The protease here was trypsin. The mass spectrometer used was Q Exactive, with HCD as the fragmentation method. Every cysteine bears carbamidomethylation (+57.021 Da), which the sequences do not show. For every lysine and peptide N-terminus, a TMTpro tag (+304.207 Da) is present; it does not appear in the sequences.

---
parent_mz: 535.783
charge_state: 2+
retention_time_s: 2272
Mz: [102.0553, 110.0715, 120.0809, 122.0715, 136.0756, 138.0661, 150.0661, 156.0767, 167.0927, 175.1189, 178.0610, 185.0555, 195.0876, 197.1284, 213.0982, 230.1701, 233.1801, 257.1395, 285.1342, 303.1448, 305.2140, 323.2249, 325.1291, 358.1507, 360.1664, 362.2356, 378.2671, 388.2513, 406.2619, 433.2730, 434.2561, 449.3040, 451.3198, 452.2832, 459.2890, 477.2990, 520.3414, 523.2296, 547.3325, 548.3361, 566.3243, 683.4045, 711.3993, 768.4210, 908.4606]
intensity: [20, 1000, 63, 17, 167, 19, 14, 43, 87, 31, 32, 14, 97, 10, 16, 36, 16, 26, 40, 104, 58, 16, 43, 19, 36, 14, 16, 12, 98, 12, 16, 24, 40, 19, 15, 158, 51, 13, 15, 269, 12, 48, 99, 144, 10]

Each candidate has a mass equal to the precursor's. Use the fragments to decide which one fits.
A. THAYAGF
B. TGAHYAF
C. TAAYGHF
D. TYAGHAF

C = TAAYGHF.

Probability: 95%
Peak annotations:
* 303.1448 = y2 +HF
* 360.1664 = y3 +G
* 523.2296 = y4 +Y
* 406.2619 = b1 +T
* 477.2990 = b2 +A
* 548.3361 = b3 +A
* 711.3993 = b4 +Y
* 768.4210 = b5 +G
* 285.1342 = y2-H2O
* 459.2890 = b2-H2O
* 378.2671 = a1
* 449.3040 = a2
* 520.3414 = a3
* 683.4045 = a4
* 167.0927 = GH-CO internal
* 195.0876 = GH internal
* 358.1507 = YGH internal
* 110.0715 = H immonium
* 120.0809 = F immonium
* 136.0756 = Y immonium
* 305.2140 = tag ion